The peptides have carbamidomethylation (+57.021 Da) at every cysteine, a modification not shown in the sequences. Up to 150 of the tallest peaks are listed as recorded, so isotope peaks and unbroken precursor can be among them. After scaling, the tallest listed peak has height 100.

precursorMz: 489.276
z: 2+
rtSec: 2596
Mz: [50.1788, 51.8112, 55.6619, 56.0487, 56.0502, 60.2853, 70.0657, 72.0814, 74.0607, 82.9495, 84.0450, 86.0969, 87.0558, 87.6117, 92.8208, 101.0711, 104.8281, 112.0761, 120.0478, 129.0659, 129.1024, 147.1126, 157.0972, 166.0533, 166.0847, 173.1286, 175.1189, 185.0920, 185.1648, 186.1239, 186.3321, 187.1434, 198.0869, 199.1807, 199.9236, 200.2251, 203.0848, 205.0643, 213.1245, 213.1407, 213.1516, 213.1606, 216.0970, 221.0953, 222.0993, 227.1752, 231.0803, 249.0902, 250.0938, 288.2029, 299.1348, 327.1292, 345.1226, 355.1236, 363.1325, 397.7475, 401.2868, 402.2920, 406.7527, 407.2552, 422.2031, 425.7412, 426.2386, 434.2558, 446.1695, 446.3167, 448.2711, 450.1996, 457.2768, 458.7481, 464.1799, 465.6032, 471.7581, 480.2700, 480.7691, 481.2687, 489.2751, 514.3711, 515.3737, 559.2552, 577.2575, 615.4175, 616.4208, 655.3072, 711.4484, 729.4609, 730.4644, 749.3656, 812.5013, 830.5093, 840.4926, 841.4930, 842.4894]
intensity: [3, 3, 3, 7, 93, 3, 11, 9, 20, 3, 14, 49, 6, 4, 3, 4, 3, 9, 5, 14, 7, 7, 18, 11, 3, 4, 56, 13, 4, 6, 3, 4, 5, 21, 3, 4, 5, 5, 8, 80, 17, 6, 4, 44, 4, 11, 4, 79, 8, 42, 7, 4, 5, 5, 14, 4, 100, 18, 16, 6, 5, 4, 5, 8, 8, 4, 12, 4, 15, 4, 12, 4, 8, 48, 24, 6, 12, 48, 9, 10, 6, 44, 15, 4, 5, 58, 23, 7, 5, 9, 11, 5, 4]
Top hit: M(+15.99)TNTIIIR 99%
Modified residues: oxidation on M1; Elemental formula: C41H76N12O13S; Calculated mass: 976.5376 Da; Intensity explained: 65%; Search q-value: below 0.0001; Protein match: Small subunit ribosomal protein S11 (CNAG_00672, J9VHE4); Species: Cryptococcus neoformans; Neutral mass: 976.537 Da
Marked peaks: 175.12 y(1) | 288.20 y(2) | 401.29 y(3) | 514.37 y(4) | 615.42 y(5) | 729.46 y(6) | 830.51 y(7) | 249.09 b(2) | 363.13 b(3) | 464.18 b(4) | 711.45 y(6)-H2O | 812.50 y(7)-H2O | 406.75 y(7)-H2O²⁺ | 185.09 b(2)-CH4SO | 231.08 b(2)-H2O | 299.13 b(3)-CH4SO | 345.12 b(3)-H2O | 446.17 b(4)-H2O | 559.26 b(5)-H2O | 120.05 a(1) | 221.10 a(2) | 457.28 parent-CH4SO²⁺ | 480.27 parent-H2O²⁺ | 489.28 parent²⁺ | 198.09 internal TN-H2O | 199.18 internal II-CO | 216.10 internal TN | 227.18 internal II | 74.06 immonium T | 86.10 immonium L/I | 87.06 immonium N | 222.10 a(2) iso1 | 250.09 b(2) iso1 | 402.29 y(3) iso1 | 407.26 y(7)-H2O²⁺ iso1 | 480.77 parent-H2O²⁺ iso1 | 481.27 parent-H2O²⁺ iso2 | 515.37 y(4) iso1 | 616.42 y(5) iso1 | 730.46 y(6) iso1

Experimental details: This one is from Cryptococcus neoformans VNI. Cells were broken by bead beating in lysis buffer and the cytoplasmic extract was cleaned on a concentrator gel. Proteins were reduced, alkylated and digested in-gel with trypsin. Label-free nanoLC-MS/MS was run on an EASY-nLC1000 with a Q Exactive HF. The digestion used trypsin. The spectra were recorded on Q Exactive HF.